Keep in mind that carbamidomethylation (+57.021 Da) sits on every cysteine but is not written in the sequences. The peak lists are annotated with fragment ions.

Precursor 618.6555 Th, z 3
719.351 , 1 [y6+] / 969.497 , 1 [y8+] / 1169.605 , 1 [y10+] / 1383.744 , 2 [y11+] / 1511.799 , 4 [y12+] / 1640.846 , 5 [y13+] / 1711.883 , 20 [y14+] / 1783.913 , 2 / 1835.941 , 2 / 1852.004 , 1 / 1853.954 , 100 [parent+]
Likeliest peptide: AAAEQK[hydroxyisobutyryl]VTHLTEDLNK
Reliability: uncertain, 40%
Precursor neutral mass: 1852.945 Da

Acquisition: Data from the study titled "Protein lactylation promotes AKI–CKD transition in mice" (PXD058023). The origin of the sample is Mus musculus. Sample details: material: kidney. Digestion protease: trypsin. The instrument was timsTOF Pro. These are deconvoluted peaks, so an ion of higher charge, the precursor included, can appear at its 1+ m/z.